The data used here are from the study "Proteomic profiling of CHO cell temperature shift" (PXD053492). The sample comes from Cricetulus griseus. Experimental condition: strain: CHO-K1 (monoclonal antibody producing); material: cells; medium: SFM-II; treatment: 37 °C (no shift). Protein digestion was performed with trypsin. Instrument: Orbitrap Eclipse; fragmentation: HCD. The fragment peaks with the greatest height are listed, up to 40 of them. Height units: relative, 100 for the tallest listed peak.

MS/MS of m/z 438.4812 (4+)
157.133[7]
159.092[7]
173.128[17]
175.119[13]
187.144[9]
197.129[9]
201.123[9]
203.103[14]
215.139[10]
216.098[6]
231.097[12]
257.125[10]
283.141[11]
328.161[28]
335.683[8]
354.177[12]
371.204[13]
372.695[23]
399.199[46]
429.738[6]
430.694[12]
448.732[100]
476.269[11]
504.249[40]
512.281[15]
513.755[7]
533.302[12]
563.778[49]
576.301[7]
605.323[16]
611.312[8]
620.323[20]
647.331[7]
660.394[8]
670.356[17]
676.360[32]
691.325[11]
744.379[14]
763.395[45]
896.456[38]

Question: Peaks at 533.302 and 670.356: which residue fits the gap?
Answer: The step is 137.054; histidine (H) has residue mass 137.059 and matches it.

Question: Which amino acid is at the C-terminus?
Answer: Residue: arginine (R).

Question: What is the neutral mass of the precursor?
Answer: By the relation M = (m/z − 1.00728) × 4, M is 1749.896 Da.

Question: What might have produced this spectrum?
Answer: AGGAAAIITEPEHTKER 99%

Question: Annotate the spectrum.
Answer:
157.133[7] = unassigned
159.092[7] = unassigned
173.128[17] = unassigned
175.119[13] = y(1)+
187.144[9] = internal IT-CO
197.129[9] = internal IT-H2O
201.123[9] = unassigned
203.103[14] = internal TE-CO
215.139[10] = internal IT
216.098[6] = unassigned
231.097[12] = internal TE
257.125[10] = b(4)+
283.141[11] = unassigned
328.161[28] = b(5)+
335.683[8] = y(5)++
354.177[12] = unassigned
371.204[13] = a(6)+
372.695[23] = unassigned
399.199[46] = b(6)+
429.738[6] = unassigned
430.694[12] = unassigned
448.732[100] = y(7)++
476.269[11] = unassigned
504.249[40] = y(8)-H2O++
512.281[15] = b(7)+
513.755[7] = unassigned
533.302[12] = y(4)+
563.778[49] = y(9)++
576.301[7] = unassigned
605.323[16] = unassigned
611.312[8] = y(10)-H2O++
620.323[20] = y(10)++
647.331[7] = unassigned
660.394[8] = unassigned
670.356[17] = y(5)+
676.360[32] = unassigned
691.325[11] = unassigned
744.379[14] = unassigned
763.395[45] = unassigned
896.456[38] = y(7)+

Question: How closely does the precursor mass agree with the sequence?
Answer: The calculated m/z comes out at 438.4825, for an error of -3.0 ppm.